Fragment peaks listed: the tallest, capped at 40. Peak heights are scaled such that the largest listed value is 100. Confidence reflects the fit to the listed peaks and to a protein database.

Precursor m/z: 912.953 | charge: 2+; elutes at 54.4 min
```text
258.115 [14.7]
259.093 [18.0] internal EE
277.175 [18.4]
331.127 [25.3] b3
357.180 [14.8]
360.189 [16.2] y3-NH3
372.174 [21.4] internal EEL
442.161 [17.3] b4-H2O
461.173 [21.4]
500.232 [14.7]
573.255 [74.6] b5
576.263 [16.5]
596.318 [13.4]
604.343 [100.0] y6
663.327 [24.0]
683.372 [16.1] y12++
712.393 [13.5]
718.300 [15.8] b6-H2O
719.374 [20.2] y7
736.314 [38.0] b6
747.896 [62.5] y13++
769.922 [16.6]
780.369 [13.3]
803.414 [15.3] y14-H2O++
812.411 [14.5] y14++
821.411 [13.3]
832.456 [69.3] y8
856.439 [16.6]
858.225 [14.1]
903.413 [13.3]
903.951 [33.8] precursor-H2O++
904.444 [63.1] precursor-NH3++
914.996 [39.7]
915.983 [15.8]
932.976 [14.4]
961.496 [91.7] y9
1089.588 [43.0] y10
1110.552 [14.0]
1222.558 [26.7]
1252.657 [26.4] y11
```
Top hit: NSEELYKEIDGVATTR
Probability: 99%
Runners-up: n/a
Mods: none | Chemical formula: C77H125N21O30 | Monoisotopic mass: 1823.8901 Da | Explained intensity: 69% | From protein: Receptor-type tyrosine-protein phosphatase delta (PTPRD, P23468) | Protein positions: 362-377 | Residues whose order the peaks leave open: N1-S2, G11-R16

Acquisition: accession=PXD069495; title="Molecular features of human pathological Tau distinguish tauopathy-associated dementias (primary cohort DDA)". Organism(s): Homo sapiens. Recorded for this sample: material: cerebral cortex; clinical group: Alzheimer disease; extract: sarkosyl-insoluble fraction. For digestion, trypsin was used. Instrument of acquisition: timsTOF Pro.